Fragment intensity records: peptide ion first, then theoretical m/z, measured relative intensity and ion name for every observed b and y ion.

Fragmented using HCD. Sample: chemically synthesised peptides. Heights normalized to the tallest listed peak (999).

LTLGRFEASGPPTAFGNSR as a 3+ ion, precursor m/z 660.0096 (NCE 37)
* 175.119;469 (y1)
* 215.139;253 (b2)
* 425.214;142 (y8^2+)
* 433.215;123 (y4)
* 473.741;128 (y9^2+)
* 541.346;63 (b5)
* 580.284;287 (y5)
* 613.830;97 (b12^2+)
* 651.321;323 (y6)
* 752.369;279 (y7)
* 817.457;80 (b7)
* 849.421;999 (y8)
* 882.445;175 (y17^2+)
* 888.494;100 (b8)
* 932.969;129 (y18^2+)
* 946.474;127 (y9)
* 975.526;120 (b9)
* 1032.547;625 (b10)
* 1090.528;66 (y11)

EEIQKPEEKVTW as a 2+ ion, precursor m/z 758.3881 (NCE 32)
* 205.097;418 (y1)
* 259.092;990 (b2)
* 306.145;999 (y2)
* 372.177;264 (b3)
* 405.213;35 (y3)
* 444.727;16 (y7^2+)
* 500.235;151 (b4)
* 508.774;75 (y8^2+)
* 533.308;113 (y4)
* 556.285;36 (b9^2+)
* 572.803;35 (y9^2+)
* 605.819;174 (b10^2+)
* 628.330;49 (b5)
* 629.346;134 (y10^2+)
* 656.343;229 (b11^2+)
* 662.351;93 (y5)
* 693.867;49 (y11^2+)
* 725.383;54 (b6)
* 791.393;31 (y6)
* 854.425;56 (b7)
* 888.446;736 (y7)
* 983.468;115 (b8)
* 1016.541;334 (y8)
* 1111.563;143 (b9)
* 1144.600;87 (y9)
* 1210.631;232 (b10)
* 1257.684;47 (y10)
* 1311.679;31 (b11)

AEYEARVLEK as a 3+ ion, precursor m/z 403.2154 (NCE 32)
* 147.113;753 (y1)
* 201.087;503 (b2)
* 276.155;193 (y2)
* 322.708;16 (y5^2+)
* 358.227;315 (y6^2+)
* 364.150;21 (b3)
* 389.239;83 (y3)
* 422.748;268 (y7^2+)
* 488.308;56 (y4)
* 504.280;999 (y8^2+)
* 568.801;149 (y9^2+)
* 644.409;58 (y5)
* 715.446;502 (y6)
* 844.489;489 (y7)
* 1007.552;35 (y8)

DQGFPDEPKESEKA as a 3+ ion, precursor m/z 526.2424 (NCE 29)
* 218.150;31 (y2)
* 244.093;210 (b2)
* 301.114;94 (b3)
* 394.711;50 (y7^2+)
* 434.225;12 (y4)
* 448.183;10 (b4)
* 459.232;17 (y8^2+)
* 516.746;29 (y9^2+)
* 563.267;11 (y5)
* 565.272;999 (y10^2+)
* 638.806;91 (y11^2+)
* 667.317;376 (y12^2+)
* 691.362;6 (y6)
* 788.415;64 (y7)
* 917.457;18 (y8)
* 1032.484;22 (y9)
* 1129.537;48 (y10)

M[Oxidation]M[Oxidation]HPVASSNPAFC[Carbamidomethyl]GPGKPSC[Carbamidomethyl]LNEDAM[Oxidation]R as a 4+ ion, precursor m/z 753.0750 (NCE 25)
* 175.119;76 (y1)
* 393.191;98 (y3)
* 432.698;46 (y7^2+)
* 494.205;331 (b9^2+)
* 508.218;144 (y4)
* 542.731;425 (b10^2+)
* 578.250;509 (b11^2+)
* 604.755;80 (y10^2+)
* 618.936;109 (y16^3+)
* 651.784;218 (b12^2+)
* 668.803;104 (y11^2+)
* 674.966;546 (y18^3+)
* 741.991;65 (y20^3+)
* 745.840;407 (y13^2+)
* 751.304;234 (y6)
* 774.351;875 (y14^2+)
* 786.327;103 (b7)
* 854.366;790 (y15^2+)
* 927.900;999 (y16^2+)
* 963.419;110 (y17^2+)
* 987.402;644 (b9)
* 1011.945;134 (y18^2+)
* 1155.492;126 (b11)
* 1208.503;197 (y10)

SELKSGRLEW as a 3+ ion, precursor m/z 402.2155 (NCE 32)
* 205.097;196 (y1)
* 217.082;336 (b2)
* 379.711;128 (b7^2+)
* 438.240;189 (y7^2+)
* 660.346;98 (y5)
* 747.378;999 (y6)
* 875.473;156 (y7)

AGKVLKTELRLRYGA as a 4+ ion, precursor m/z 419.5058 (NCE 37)
* 129.066;69 (b2)
* 147.076;72 (y2)
* 257.161;95 (b3)
* 299.208;27 (b6^2+)
* 310.140;50 (y3)
* 356.229;239 (b4)
* 368.217;20 (y6^2+)
* 414.253;6 (b8^2+)
* 424.759;665 (y7^2+)
* 440.598;10 (y11^3+)
* 466.241;54 (y4)
* 469.313;52 (b5)
* 473.621;14 (y12^3+)
* 489.280;197 (y8^2+)
* 516.319;15 (y13^3+)
* 529.323;9 (b14^3+)
* 535.326;45 (y14^3+)
* 539.804;824 (y9^2+)
* 579.325;146 (y5)
* 603.851;656 (y10^2+)
* 660.393;999 (y11^2+)
* 709.928;742 (y12^2+)
* 735.426;12 (y6)
* 848.510;16 (y7)
* 977.553;12 (y8)
* 1078.600;14 (y9)

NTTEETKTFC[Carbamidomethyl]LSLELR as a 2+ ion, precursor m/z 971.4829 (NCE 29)
* 175.119;134 (y1)
* 216.098;200 (b2)
* 288.203;226 (y2)
* 317.146;70 (b3)
* 417.246;77 (y3)
* 446.188;65 (b4)
* 530.330;73 (y4)
* 575.231;109 (b5)
* 617.362;164 (y5)
* 633.847;42 (y10^2+)
* 676.278;66 (b6)
* 684.371;98 (y11^2+)
* 730.446;104 (y6)
* 748.893;94 (y12^2+)
* 813.414;112 (y13^2+)
* 863.938;395 (y14^2+)
* 890.476;302 (y7)
* 905.421;192 (b8)
* 914.461;179 (y15^2+)
* 1037.545;466 (y8)
* 1052.490;35 (b9)
* 1138.593;999 (y9)
* 1266.688;408 (y10)
* 1325.604;45 (b11)
* 1367.735;396 (y11)
* 1496.778;260 (y12)
* 1625.820;160 (y13)
* 1654.763;63 (b14)
* 1726.868;96 (y14)

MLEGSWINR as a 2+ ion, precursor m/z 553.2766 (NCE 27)
* 175.119;29 (y1)
* 245.132;343 (b2)
* 289.162;77 (y2)
* 338.182;4 (y5^2+)
* 374.174;70 (b3)
* 402.246;85 (y3)
* 431.214;18 (y7^2+)
* 487.756;60 (y8^2+)
* 518.228;9 (b5)
* 588.325;110 (y4)
* 675.357;88 (y5)
* 732.379;490 (y6)
* 861.421;999 (y7)
* 974.505;178 (y8)

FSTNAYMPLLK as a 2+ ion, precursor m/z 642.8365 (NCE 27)
* 147.113;169 (y1)
* 235.108;314 (b2)
* 260.197;130 (y2)
* 336.155;17 (b3)
* 373.281;23 (y3)
* 382.722;7 (y6^2+)
* 418.241;7 (y7^2+)
* 450.198;69 (b4)
* 470.334;822 (y4)
* 475.262;33 (y8^2+)
* 521.235;155 (b5)
* 525.786;117 (y9^2+)
* 569.302;14 (y10^2+)
* 601.374;551 (y5)
* 684.299;30 (b6)
* 764.438;999 (y6)
* 815.339;23 (b7)
* 835.475;615 (y7)
* 949.518;489 (y8)
* 1025.476;13 (b9)
* 1050.565;393 (y9)
* 1137.597;200 (y10)

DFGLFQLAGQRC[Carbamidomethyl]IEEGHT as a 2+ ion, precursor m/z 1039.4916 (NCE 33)
* 120.066;5 (y1)
* 257.124;331 (y2)
* 263.103;234 (b2)
* 314.146;219 (y3)
* 320.124;999 (b3)
* 433.208;356 (b4)
* 443.188;137 (y4)
* 572.231;101 (y5)
* 580.277;138 (b5)
* 593.767;8 (y10^2+)
* 617.322;11 (b11^2+)
* 629.286;20 (y11^2+)
* 685.315;24 (y6)
* 685.828;21 (y12^2+)
* 697.338;10 (b12^2+)
* 708.335;85 (b6)
* 749.857;103 (y13^2+)
* 818.401;8 (b14^2+)
* 821.419;67 (b7)
* 823.391;116 (y14^2+)
* 845.346;35 (y7)
* 879.933;37 (y15^2+)
* 892.456;26 (b8)
* 908.444;96 (y16^2+)
* 949.478;11 (b9)
* 979.963;76 (b17^2+)
* 981.978;92 (y17^2+)
* 1001.447;88 (y8)
* 1129.505;30 (y9)
* 1186.527;230 (y10)
* 1233.637;26 (b11)
* 1257.564;249 (y11)
* 1370.648;109 (y12)
* 1498.707;31 (y13)
* 1506.752;11 (b13)

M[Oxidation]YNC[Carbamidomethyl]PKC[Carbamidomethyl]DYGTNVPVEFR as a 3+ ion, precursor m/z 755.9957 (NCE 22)
* 175.119;22 (y1)
* 311.106;69 (b2)
* 322.187;26 (y2)
* 324.179;163 (y5^2+)
* 425.149;17 (b3)
* 543.196;17 (b8^2+)
* 550.298;20 (y4)
* 585.180;66 (b4)
* 647.351;999 (y5)
* 703.762;77 (b11^2+)
* 746.420;87 (y6)
* 760.784;211 (b12^2+)
* 810.318;253 (b13^2+)
* 810.327;253 (b6)
* 841.404;66 (y14^2+)
* 860.462;113 (y7)
* 961.510;23 (y8)
* 978.441;59 (y16^2+)
* 1018.532;93 (y9)
* 1085.385;25 (b8)
* 1406.517;20 (b11)
* 1619.629;14 (b13)

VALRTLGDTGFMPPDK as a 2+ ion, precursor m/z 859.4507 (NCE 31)
* 147.113;73 (y1)
* 171.113;6 (b2)
* 262.140;13 (y2)
* 359.193;109 (y3)
* 440.298;13 (b4)
* 456.245;999 (y4)
* 492.777;22 (b10^2+)
* 566.311;24 (b11^2+)
* 587.286;73 (y5)
* 774.398;24 (y14^2+)
* 791.376;9 (y7)
* 826.478;219 (b8)
* 892.423;92 (y8)
* 927.526;10 (b9)
* 984.547;54 (b10)
* 1064.472;13 (y10)
* 1131.616;128 (b11)
* 1262.656;575 (b12)
* 1278.604;11 (y12)
* 1359.709;9 (b13)
* 1571.789;23 (b15)

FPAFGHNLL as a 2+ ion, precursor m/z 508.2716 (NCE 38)
* 132.102;350 (y1)
* 245.128;999 (b2)
* 245.186;315 (y2)
* 316.166;435 (b3)
* 329.161;558 (b6^2+)
* 359.229;63 (y3)
* 386.182;576 (b7^2+)
* 434.737;355 (y8^2+)
* 463.234;30 (b4)
* 496.288;543 (y4)
* 520.255;99 (b5)
* 553.309;353 (y5)
* 657.314;590 (b6)
* 700.378;427 (y6)
* 771.415;701 (y7)
* 868.468;288 (y8)